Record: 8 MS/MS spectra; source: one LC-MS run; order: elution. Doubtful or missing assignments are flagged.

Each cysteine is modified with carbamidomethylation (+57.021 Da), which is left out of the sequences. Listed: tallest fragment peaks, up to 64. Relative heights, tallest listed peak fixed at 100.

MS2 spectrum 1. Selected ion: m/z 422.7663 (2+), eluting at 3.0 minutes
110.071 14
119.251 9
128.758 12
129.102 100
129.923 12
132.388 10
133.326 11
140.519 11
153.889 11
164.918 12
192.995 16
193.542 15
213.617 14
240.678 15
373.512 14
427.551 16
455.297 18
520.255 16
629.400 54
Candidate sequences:
1) KSGISPKK, 60%
Peak identities: y6 at 629.400 | y1-H2O at 129.102

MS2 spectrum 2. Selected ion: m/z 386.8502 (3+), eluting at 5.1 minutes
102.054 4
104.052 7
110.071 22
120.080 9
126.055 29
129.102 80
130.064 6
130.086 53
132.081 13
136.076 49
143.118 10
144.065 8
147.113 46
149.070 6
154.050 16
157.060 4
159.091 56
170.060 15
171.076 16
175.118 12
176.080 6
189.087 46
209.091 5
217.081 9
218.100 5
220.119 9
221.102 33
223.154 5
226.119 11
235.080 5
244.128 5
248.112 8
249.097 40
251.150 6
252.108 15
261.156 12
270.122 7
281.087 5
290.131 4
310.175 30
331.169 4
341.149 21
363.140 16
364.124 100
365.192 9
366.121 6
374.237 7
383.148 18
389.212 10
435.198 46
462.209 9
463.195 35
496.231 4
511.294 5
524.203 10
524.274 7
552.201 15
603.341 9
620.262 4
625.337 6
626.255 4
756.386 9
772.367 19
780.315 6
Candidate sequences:
1) SEWMNHINK, 99%
Theoretical neutral mass: 1157.5288 Da
Mass error: -0.0 ppm
Matched intensity: 36%
Backbone bonds with an ion: 7 of 8
Peak identities: y1 at 147.113 | y2 at 261.156 | y3 at 374.237 | y4 at 511.294 | y5 at 625.337 | y6 at 756.386 | b2 at 217.081 | y1-H2O at 129.102 | y1-NH3 at 130.086 | y2-NH3 at 244.128 | a2 at 189.087 | int NHI at 365.192 | int MNH at 383.148 | int MNHI at 496.231 | immonium E at 102.054 | immonium M at 104.052 | immonium H at 110.071 | immonium W at 159.091

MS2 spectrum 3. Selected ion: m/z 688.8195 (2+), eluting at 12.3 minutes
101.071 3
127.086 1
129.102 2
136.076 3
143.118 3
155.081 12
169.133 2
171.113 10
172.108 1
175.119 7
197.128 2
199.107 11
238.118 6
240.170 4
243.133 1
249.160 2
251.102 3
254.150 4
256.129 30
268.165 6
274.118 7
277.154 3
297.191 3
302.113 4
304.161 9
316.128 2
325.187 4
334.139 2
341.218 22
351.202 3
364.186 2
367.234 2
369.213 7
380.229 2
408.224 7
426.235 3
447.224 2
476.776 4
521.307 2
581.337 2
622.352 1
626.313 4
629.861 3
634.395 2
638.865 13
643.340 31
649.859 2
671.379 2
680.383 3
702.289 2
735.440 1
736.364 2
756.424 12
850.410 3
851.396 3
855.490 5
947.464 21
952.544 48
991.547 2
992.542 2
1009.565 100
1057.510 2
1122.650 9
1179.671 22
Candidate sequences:
1) DWQPPFACEVK, 90%
Theoretical neutral mass: 1375.6231 Da
Mass error: +1.0 ppm
Matched intensity: 8%
Backbone bonds with an ion: 3 of 10
Peak identities: y7 at 850.410 | y8 at 947.464 | b2 at 302.113 | y1-H2O at 129.102 | y9-H2O at 1057.510 | a2 at 274.118 | immonium Q at 101.071

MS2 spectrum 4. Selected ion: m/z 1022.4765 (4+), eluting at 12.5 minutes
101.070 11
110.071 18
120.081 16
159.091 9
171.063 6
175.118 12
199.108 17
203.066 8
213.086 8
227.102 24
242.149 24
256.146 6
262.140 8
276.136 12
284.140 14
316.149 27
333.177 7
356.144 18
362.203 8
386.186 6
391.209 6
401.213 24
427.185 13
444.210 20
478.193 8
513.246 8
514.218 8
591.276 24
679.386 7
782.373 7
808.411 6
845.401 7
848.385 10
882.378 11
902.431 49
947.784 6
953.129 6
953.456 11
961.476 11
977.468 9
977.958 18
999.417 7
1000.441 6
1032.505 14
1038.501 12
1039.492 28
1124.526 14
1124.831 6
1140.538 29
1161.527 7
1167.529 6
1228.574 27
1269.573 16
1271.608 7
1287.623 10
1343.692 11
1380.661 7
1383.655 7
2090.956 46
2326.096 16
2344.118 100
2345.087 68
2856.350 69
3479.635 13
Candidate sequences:
1) SDLQFQPEEASPWTQPGVHGPWTELETHGSQTQPER, 90%
Theoretical neutral mass: 4085.8780 Da
Mass error: -0.3 ppm
Matched intensity: 34%
Backbone bonds with an ion: 11 of 35
Peak identities: y1 at 175.118 | y3 at 401.213 | y7 at 845.401 | y8 at 902.431 | y9 at 1039.492 | y10 at 1140.538 | y11 at 1269.573 | b2 at 203.066 | b3 at 316.149 | b4 at 444.210 | b5 at 591.276 | y21-NH3 at 2326.096 | b4-NH3 at 427.185 | int PEE at 356.144 | int PGVH at 391.209 | int PWTQ at 513.246 | immonium Q at 101.070 | immonium H at 110.071 | immonium F at 120.081 | immonium W at 159.091

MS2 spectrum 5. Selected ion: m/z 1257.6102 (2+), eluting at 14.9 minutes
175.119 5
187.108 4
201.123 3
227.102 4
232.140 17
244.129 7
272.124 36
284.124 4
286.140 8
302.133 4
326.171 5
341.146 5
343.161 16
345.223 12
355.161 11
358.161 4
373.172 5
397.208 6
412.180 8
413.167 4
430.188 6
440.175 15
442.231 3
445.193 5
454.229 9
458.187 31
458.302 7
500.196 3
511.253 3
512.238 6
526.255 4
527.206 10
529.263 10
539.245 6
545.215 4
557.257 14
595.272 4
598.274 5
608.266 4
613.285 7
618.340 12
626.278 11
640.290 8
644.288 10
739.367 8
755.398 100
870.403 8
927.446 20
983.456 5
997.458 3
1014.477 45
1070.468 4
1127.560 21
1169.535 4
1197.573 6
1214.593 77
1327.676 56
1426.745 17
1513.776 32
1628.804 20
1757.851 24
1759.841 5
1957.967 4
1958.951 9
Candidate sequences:
1) DGVADVSIEDSVISLSGDHCIIGR, 99%
Theoretical neutral mass: 2513.2068 Da
Mass error: -0.4 ppm
Matched intensity: 82%
Backbone bonds with an ion: 19 of 23
Peak identities: y1 at 175.119 | y2 at 232.140 | y3 at 345.223 | y5 at 618.340 | y6 at 755.398 | y8 at 927.446 | y9 at 1014.477 | y10 at 1127.560 | y11 at 1214.593 | y12 at 1327.676 | y13 at 1426.745 | y14 at 1513.776 | y15 at 1628.804 | y16 at 1757.851 | y18 at 1957.967 | b3 at 272.124 | b4 at 343.161 | b5 at 458.187 | b6 at 557.257 | b7 at 644.288 | y9-NH3 at 997.458 | y11-NH3 at 1197.573 | b5-H2O at 440.175 | b6-H2O at 539.245 | b7-H2O at 626.278 | b8-H2O at 739.367 | b11-H2O at 1070.468 | b12-H2O at 1169.535 | a3 at 244.129 | a6 at 529.263 | int VS at 187.108 | int SI at 201.123 | int DVS-H2O at 284.124 | int VAD at 286.140 | int DVS at 302.133 | int IED at 358.161 | int ADVS at 373.172 | int SIED at 445.193

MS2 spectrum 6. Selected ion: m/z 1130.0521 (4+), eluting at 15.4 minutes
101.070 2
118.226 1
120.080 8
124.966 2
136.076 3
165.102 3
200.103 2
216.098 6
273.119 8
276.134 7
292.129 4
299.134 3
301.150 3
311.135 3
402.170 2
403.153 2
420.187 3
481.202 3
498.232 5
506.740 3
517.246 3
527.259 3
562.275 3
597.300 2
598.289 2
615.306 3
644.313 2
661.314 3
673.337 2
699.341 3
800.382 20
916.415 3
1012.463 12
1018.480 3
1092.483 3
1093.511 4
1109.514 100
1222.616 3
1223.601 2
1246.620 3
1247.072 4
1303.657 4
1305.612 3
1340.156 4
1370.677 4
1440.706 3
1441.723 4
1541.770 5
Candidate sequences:
1) TNGATAVFNTGIFQYQQALANMQLQQHTAFLPPDTHNICR, 90%
Theoretical neutral mass: 4516.1805 Da
Mass error: -0.3 ppm
Matched intensity: 77%
Backbone bonds with an ion: 12 of 39
Peak identities: y4 at 562.275 | y5 at 699.341 | y6 at 800.382 | y8 at 1012.463 | y8^2 at 506.740 | y9 at 1109.514 | y10 at 1222.616 | y12 at 1440.706 | y13 at 1541.770 | y21^2 at 1246.620 | b2 at 216.098 | b3 at 273.119 | b7 at 615.306 | y9-NH3 at 1092.483 | b6-H2O at 498.232 | b7-H2O at 597.300 | b7-NH3 at 598.289 | int QA at 200.103 | int FQ at 276.134 | int QY at 292.129 | int GATA at 301.150 | int QYQ at 420.187 | immonium Q at 101.070 | immonium F at 120.080 | immonium Y at 136.076

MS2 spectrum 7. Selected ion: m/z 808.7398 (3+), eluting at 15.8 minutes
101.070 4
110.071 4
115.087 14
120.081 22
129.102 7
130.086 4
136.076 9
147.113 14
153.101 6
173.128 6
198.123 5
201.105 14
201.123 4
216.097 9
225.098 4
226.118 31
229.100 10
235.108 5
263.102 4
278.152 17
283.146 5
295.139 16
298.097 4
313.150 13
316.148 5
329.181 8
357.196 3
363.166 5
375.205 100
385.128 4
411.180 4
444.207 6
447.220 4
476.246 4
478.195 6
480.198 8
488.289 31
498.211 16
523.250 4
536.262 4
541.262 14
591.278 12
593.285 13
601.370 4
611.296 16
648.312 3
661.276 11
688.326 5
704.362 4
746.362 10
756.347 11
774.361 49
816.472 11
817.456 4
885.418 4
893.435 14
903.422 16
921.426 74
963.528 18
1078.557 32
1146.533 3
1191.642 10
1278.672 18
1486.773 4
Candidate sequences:
1) ICHSLYFPQSLDFSQILPMK, 99%
Theoretical neutral mass: 2423.2018 Da
Mass error: -1.7 ppm
Matched intensity: 89%
Backbone bonds with an ion: 14 of 19
Peak identities: y1 at 147.113 | y2 at 278.152 | y3 at 375.205 | y4 at 488.289 | y5 at 601.370 | y8 at 963.528 | y9 at 1078.557 | y10 at 1191.642 | y11 at 1278.672 | b3 at 411.180 | b4 at 498.211 | b5 at 611.296 | b6 at 774.361 | b7 at 921.426 | b9 at 1146.533 | y1-H2O at 129.102 | y1-NH3 at 130.086 | y3-H2O at 357.196 | b4-H2O at 480.198 | b5-H2O at 593.285 | b6-H2O at 756.347 | b7-H2O at 903.422 | a6 at 746.362 | a7 at 893.435 | int SL-CO at 173.128 | int PQ-CO at 198.123 | int PM-CO at 201.105 | int SL at 201.123 | int QS at 216.097 | int HS at 225.098 | int PQ at 226.118 | int PM at 229.100 | int FS at 235.108 | int DF at 263.102 | int PQS-H2O at 295.139 | int CH at 298.097 | int PQS at 313.150 | int SLD at 316.148 | int QSL at 329.181 | int FSQ at 363.166 | int CHS at 385.128 | int QSLD at 444.207 | int FSQI at 476.246 | int DFSQ at 478.195 | int PQSLD at 541.262 | int PQSLDF at 688.326 | immonium Q at 101.070 | immonium H at 110.071 | immonium F at 120.081 | immonium Y at 136.076

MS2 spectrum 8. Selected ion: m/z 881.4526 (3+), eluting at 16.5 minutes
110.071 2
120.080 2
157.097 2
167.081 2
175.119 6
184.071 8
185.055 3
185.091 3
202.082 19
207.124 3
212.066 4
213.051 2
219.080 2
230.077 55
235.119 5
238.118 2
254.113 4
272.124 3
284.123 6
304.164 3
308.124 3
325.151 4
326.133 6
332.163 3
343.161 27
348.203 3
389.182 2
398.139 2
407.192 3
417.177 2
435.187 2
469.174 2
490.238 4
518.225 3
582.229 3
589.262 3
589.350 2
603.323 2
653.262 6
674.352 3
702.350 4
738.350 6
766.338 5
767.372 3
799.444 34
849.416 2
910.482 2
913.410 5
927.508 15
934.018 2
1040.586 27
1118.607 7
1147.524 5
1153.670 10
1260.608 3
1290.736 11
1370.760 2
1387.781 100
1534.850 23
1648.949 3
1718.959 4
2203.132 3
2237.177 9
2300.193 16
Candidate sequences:
1) NDIPSSYM[+15.9949]ALFPHLLQPVLWER, 99%
Theoretical neutral mass: 2641.3363 Da
Mass error: -0.1 ppm
Matched intensity: 82%
Backbone bonds with an ion: 15 of 21
Peak identities: y1 at 175.119 | y2 at 304.164 | y3 at 490.238 | y4 at 603.323 | y6 at 799.444 | y7 at 927.508 | y8 at 1040.586 | y9 at 1153.670 | y10 at 1290.736 | y11 at 1387.781 | y12 at 1534.850 | y14 at 1718.959 | y18 at 2203.132 | y19 at 2300.193 | b2 at 230.077 | b3 at 343.161 | y7-NH3 at 910.482 | y11-NH3 at 1370.760 | b2-H2O at 212.066 | b2-NH3 at 213.051 | b3-H2O at 325.151 | b3-NH3 at 326.133 | b15-H2O^2 at 849.416 | a2 at 202.082 | int PS-CO at 157.097 | int PS-H2O at 167.081 | int PS at 185.091 | int PH-CO at 207.124 | int M[+15.9949]A at 219.080 | int PH at 235.119 | int PSS-H2O at 254.113 | int PSS at 272.124 | int M[+15.9949]AL at 332.163 | int PHL at 348.203 | int SYM[+15.9949] at 398.139 | int PSSY at 435.187 | int SYM[+15.9949]A at 469.174 | int PSSYM[+15.9949]A at 653.262 | immonium H at 110.071 | immonium F at 120.080

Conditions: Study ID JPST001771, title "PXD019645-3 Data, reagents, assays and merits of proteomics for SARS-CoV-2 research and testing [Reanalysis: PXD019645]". Conditions of this sample: material: cells. Cleavage enzyme: trypsin. Instrument used: Orbitrap Fusion Lumos.